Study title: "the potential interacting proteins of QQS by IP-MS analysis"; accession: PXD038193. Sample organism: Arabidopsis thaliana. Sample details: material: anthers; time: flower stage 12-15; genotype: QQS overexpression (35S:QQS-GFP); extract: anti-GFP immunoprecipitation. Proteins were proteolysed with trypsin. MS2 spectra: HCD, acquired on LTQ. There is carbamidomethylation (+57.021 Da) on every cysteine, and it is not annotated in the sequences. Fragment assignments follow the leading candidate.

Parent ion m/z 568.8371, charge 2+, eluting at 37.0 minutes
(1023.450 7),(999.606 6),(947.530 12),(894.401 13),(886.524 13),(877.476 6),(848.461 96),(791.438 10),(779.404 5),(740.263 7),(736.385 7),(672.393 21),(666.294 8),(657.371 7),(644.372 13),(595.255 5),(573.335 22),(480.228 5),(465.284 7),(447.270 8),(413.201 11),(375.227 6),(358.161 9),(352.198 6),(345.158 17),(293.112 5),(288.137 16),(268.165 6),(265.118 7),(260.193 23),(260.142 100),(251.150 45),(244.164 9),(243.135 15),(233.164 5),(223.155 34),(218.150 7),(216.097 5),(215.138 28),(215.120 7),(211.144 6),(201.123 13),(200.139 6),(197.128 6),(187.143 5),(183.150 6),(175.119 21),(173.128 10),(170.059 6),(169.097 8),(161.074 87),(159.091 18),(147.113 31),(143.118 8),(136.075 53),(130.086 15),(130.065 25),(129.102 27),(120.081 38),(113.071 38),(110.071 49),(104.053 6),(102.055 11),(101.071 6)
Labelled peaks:
147.113  y1 +K
375.227  y3 +DL
672.393  y6 +PTV
886.524  y8 +TI
999.606  y9 +L
251.150  b2 +HL
352.198  b3 +T
465.284  b4 +I
877.476  b8
129.102  y1-18
130.086  y1-17
447.270  b4-18
223.155  a2
413.201  internal PTVD
110.071  Imm-H
Possible peptides:
1. HLTIPTVDLK, near certain, 99%
Modified residues: none; Molecular formula: C52H89N13O15; Calculated mass: 1135.6601 Da; Precursor error: -0.4 ppm; Bonds covered: 7 of 9; Precursor neutral mass: 1135.660 Da
Probably co-isolated: IEDLADMMAK (2+), giving y2 218.150, b2 243.135, b3 358.161, y4 480.228, y5 595.255, y6 666.294, y8 894.401, y9 1023.450